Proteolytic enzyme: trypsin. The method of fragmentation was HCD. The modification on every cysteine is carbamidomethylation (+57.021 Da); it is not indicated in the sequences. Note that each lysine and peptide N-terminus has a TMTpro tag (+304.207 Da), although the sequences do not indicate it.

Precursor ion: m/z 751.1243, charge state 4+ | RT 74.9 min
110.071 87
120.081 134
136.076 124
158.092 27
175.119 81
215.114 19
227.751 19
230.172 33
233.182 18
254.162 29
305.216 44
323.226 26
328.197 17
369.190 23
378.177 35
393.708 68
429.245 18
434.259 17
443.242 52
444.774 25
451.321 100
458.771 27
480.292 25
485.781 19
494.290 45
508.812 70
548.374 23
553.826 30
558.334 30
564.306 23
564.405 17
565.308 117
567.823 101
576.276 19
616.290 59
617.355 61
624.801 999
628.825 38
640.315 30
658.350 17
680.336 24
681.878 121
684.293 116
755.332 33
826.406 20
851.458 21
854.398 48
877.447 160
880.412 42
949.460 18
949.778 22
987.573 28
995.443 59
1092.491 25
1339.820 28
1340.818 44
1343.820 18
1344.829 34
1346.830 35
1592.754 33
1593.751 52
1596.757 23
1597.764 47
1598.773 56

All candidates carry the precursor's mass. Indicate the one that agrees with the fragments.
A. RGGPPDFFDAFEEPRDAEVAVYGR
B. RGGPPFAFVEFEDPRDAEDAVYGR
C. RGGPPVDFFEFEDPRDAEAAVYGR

Candidate B. How many b and y ions match? 2 for A, 14 for B and 2 for C.

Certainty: 99%
Labelled peaks:
y1	175.119
y5	565.308
y6	680.336
y8	880.412
y9	995.443
y10^2	576.276
y11^2	624.801
b6^2	458.771
b7	987.573
b7^2	494.290
b8^2	567.823
b9^2	617.355
b10^2	681.878
b13^2	877.447
y1-NH3	158.092
y2-NH3	215.114
y3-NH3	378.177
y11-NH3^2	616.290
b3-NH3	558.334
b4-NH3^2	328.197
internal PR	254.162
internal DPR	369.190
internal PRDAED	684.293
F immonium	120.081
Y immonium	136.076
tag ion	305.216